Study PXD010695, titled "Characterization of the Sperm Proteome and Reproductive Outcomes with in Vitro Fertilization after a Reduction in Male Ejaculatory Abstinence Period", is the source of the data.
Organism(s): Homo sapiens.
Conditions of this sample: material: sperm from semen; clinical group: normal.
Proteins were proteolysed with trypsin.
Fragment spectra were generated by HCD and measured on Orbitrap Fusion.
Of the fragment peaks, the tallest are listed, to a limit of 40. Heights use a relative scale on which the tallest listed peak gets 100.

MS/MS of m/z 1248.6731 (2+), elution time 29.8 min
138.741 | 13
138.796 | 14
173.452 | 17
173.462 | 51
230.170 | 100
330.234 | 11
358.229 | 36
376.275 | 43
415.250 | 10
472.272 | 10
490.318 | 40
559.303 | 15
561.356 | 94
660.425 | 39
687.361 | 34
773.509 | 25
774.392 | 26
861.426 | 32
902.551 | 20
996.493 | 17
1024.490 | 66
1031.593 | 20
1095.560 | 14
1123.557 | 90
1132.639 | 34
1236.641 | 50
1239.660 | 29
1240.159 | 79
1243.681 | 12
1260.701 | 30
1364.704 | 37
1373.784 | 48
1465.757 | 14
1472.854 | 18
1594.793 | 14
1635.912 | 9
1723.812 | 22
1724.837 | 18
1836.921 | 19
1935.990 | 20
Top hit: [+229.1629]-QGGSQSSYVLQTEELVANK[+229.1629]
Confidence in the match: near certain
Chemical formula: C102[13C]8H180N26[15N]2O37 | Calculated mass: 2495.3273 Da | Precursor error: +1.7 ppm | Matched intensity: 90% | Backbone bonds with an ion: 18 of 18 | Species: Homo sapiens | Order not fixed by the main ion series: none
Fragment matches: tag ion at 230.170, y3 at 561.356, b9 at 1123.557, precursor-17^2+ at 1240.159, b8 at 1024.490, b10 at 1236.641, y10 at 1373.784, y1 at 376.275, y2 at 490.318, y4 at 660.425, b11 at 1364.704, b1 at 358.229, b5 at 687.361, y8 at 1132.639, b7 at 861.426, y9 at 1260.701, precursor-18^2+ at 1239.660, b6 at 774.392, y5 at 773.509, y6 at 902.551, y7 at 1031.593, b16 at 1935.990, b15 at 1836.921, y11 at 1472.854, a8 at 996.493, b4 at 559.303, b12 at 1465.757, a9 at 1095.560, b13 at 1594.793, y9-17 at 1243.681, a1 at 330.234, b3 at 472.272, b2 at 415.250, y12 at 1635.912